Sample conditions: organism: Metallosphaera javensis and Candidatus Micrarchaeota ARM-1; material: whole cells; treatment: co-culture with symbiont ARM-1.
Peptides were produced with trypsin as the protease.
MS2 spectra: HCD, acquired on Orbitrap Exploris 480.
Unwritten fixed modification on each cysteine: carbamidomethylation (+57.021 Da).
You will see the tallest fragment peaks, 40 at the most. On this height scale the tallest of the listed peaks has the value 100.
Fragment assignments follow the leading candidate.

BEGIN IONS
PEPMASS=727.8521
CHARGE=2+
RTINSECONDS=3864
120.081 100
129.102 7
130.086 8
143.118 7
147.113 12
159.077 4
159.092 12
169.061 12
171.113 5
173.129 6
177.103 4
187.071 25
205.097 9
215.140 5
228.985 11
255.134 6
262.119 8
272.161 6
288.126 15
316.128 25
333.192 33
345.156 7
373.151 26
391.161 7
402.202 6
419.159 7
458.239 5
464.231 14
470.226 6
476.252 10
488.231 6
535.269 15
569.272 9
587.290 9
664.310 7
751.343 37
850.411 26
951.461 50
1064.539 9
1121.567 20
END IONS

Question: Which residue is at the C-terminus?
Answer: Lysine [K].

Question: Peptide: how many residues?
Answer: 13 residues.

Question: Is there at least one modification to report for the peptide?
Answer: Nope.

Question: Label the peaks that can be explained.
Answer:
y(1)+ +K: 147.113
y(2)+ +W: 333.192
y(3)+ +M: 464.231
y(4)+ +A: 535.269
y(5)+ +E: 664.310
y(6)+ +S: 751.343
y(7)+ +V: 850.411
y(8)+ +T: 951.461
y(9)+ +L: 1064.539
y(10)+ +G: 1121.567
b(2)+ +EG: 187.071
b(4)+ +FG: 391.161
y(1)-H2O+: 129.102
y(1)-NH3+: 130.086
b(2)-H2O+: 169.061
b(3)-H2O+: 316.128
b(4)-H2O+: 373.151
a(2)+: 159.077
internal GL-CO: 143.118
internal GL: 171.113
internal GF-CO: 177.103
internal GF: 205.097
internal LT: 215.140
internal GFG: 262.119
internal GLT: 272.161
internal SEAM: 419.159
immonium F: 120.081
immonium W: 159.092

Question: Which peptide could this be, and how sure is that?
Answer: EGFGLTVSEAMWK
Estimated confidence: very strong

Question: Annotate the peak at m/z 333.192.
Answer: m/z 333.192 is identified as y(2)+, representing the last 2 residues (WK), charge 1+.

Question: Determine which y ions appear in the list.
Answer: y1, y2, y3, y4, y5, y6, y7, y8, y9 and y10.

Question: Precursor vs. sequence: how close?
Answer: The computed m/z is 727.8529; the error is therefore -1.0 ppm.